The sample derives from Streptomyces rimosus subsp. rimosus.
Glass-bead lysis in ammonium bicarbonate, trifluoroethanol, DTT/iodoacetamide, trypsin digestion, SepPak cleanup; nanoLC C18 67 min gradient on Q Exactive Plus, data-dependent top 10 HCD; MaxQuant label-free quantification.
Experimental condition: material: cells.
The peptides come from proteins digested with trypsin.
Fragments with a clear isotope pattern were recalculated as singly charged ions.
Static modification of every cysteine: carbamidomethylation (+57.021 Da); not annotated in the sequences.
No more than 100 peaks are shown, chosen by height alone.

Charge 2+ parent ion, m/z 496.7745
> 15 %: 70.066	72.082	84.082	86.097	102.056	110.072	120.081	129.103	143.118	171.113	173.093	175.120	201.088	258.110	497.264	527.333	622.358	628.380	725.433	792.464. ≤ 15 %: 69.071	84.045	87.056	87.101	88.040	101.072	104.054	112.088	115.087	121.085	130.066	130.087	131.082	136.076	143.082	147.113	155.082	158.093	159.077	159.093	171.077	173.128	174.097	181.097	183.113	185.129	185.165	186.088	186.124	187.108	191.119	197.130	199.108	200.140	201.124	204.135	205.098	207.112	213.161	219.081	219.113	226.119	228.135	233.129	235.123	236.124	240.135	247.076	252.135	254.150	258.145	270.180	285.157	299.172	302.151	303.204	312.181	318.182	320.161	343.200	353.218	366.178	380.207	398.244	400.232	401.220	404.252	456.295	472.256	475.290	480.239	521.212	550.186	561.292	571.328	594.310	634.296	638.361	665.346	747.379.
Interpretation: AEGIFATVGK
Match probability: 0.99
Other candidates: n/a
Monoisotopic mass: 991.5338 Da
Intensity explained: 46%
Bond coverage: 8 of 9
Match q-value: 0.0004
Protein: Pyrroline-5-carboxylate reductase (proC1, A0ABY3Z0K5)
Organism: Streptomyces rimosus
Neutral mass: 991.534 Da
Ions assigned:
72.08: imm. V
84.05: imm. E-H2O
84.08: imm. K-NH3
86.10: imm. L/I
87.10: imm. L/I isotope
102.06: imm. E
120.08: imm. F
121.09: imm. F isotope
129.10: y1-H2O
130.09: y1-NH3
147.11: y1
173.09: a2
174.10: a2 isotope
186.12: y2-H2O
187.11: y2-NH3
201.09: b2
204.14: y2
240.14: internal TVG-H2O
258.11: b3
258.15: internal TVG
302.15: internal FAT-H2O
303.20: y3
318.18: internal GIF
320.16: internal FAT
404.25: y4
475.29: y5
622.36: y6
792.46: y8